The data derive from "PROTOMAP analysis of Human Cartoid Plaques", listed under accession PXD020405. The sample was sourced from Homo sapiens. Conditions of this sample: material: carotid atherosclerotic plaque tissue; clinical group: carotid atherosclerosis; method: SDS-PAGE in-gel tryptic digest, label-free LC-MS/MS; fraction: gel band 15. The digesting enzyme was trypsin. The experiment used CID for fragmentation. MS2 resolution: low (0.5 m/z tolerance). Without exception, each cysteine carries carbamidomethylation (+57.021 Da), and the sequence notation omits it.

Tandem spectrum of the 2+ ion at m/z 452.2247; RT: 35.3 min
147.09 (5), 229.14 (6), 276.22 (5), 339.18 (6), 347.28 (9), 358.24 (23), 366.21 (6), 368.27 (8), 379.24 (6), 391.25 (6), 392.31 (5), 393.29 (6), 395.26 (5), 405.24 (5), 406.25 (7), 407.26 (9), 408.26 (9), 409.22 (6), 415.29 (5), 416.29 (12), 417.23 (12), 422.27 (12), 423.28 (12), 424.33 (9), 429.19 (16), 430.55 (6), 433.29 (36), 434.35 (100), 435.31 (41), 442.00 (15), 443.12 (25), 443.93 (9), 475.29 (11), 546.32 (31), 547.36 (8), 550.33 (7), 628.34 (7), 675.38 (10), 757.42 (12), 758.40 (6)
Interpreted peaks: y_1 147.09 | b_2 229.14 | y_2 276.22 | y_3 347.28 | b_3 358.24 | b_4 429.19 | parent-H2O(2+) 443.12 | y_4 475.29 | y_5 546.32 | y_5 13C 547.36 | b_6 628.34 | y_6 675.38 | b_7 757.42 | b_7 13C 758.40
Possible sequences:
1. [Formyl]-SLEAQAEK (highly likely)
Molecular formula: C37H62N10O16 | Calculated mass: 902.4345 Da | Precursor error: +0.4 ppm | Matched intensity: 33% | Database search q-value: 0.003 | Precursor neutral mass: 902.435 Da | Order taken from the database: S1-L2